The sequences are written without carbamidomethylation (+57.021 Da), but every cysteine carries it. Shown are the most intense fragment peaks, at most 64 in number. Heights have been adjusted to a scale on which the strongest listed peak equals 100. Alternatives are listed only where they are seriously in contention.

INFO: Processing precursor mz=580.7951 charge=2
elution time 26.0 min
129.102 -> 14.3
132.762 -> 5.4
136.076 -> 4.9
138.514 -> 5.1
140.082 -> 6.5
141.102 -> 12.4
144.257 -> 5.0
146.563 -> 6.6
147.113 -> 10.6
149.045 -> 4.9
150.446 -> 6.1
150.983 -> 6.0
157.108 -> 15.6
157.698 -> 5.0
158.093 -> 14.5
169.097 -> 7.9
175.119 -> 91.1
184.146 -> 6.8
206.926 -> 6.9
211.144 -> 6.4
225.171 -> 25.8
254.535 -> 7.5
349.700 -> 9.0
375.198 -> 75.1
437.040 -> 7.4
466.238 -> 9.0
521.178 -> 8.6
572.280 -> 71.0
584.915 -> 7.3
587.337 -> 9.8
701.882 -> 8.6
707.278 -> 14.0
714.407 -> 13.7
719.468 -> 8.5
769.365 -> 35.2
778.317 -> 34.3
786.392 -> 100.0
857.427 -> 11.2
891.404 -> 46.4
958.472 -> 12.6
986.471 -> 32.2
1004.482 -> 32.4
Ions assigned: y1 (175.119), y3 (375.198), y6 (707.278), y7 (778.317), y8 (891.404), y9 (1004.482), b7 (786.392), b8 (857.427), b9 (986.471), y1-H2O (157.108), y1-NH3 (158.093), b7-NH3 (769.365), a9 (958.472), precursor-NH3++ (572.280)
Putative IDs:
- RLLAGCDAER, probability 99%
PTMs: only the fixed ones
Cleavages seen: 7 of 9
Residues the ladder does not order: G5-D7

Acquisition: The proteins underwent trypsin digestion. The experiment used Orbitrap Fusion as its mass spectrometer.